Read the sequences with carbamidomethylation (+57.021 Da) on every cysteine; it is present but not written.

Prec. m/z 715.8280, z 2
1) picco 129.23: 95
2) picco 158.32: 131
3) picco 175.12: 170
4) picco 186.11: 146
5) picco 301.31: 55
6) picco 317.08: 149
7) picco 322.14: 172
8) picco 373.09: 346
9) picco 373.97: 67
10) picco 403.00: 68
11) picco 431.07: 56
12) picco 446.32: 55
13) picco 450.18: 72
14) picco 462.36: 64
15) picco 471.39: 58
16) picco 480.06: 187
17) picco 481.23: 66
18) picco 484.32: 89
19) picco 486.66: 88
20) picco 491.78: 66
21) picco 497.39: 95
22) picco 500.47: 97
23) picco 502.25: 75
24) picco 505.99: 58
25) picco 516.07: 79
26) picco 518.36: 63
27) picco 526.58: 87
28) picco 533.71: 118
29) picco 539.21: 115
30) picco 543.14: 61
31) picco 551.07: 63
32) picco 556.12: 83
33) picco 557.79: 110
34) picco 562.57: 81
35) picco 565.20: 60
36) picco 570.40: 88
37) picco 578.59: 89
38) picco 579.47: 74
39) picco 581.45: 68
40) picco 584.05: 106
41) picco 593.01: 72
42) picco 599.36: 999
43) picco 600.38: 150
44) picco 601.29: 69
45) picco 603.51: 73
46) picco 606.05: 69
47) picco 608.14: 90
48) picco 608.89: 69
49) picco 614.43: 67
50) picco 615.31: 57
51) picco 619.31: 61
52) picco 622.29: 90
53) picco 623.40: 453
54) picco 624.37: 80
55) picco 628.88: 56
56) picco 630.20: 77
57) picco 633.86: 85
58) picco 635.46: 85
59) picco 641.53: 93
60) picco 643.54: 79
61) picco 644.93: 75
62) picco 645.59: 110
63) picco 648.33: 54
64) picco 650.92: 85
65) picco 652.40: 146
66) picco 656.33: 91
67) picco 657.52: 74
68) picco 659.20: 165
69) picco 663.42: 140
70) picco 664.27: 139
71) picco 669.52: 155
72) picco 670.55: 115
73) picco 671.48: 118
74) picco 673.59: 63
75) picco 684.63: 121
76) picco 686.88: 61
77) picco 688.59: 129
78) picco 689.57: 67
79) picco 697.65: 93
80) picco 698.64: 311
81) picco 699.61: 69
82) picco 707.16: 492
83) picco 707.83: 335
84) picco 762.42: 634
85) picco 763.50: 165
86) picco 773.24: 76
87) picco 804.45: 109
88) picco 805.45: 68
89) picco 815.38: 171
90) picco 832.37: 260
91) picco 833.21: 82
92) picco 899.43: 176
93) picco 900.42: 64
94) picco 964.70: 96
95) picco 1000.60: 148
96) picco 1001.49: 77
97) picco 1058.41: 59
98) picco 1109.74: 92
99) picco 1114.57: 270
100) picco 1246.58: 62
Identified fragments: y5 (599.36), y6 (762.42), prec-H2O(2+) (707.16), y10(2+) (623.40), y3 (373.09), y9 (1114.57), b7 (832.37), y7 (899.43), b7-NH3 (815.38), y1 (175.12), y6 isotope (763.50), y5 isotope (600.38), b3 (317.08), y8 (1000.60), b2 (186.11), y9(2+) (557.79), y4-H2O (484.32), b7 isotope (833.21), y8 isotope (1001.49), y4 (502.25), y3 isotope (373.97), y7 isotope (900.42), b9 (1058.41), b4 (431.07)
ID: NAMNTHYPEPTR (0.99)
Modifications: none; Theoretical neutral mass: 1429.6408 Da; Backbone bonds with an ion: 9 of 11; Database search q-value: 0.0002; Protein match: Acetolactate synthase small subunit (ilvN, A0A1S1P219); Position in protein: 2-13; Organism: Methylorubrum extorquens; Observed mass: 1429.641 Da; Residues the ladder does not order: N1-A2, P10-T11

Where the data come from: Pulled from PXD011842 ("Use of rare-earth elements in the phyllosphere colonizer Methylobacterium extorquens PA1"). Taxon: Methylorubrum extorquens PA1. Sample details: strain: PA1; material: bacterial cells. Protein digestion was performed with trypsin. Acquisition details: instrument Orbitrap Fusion, fragmentation HCD. Low-resolution MS/MS; allow 0.5 m/z on fragment masses.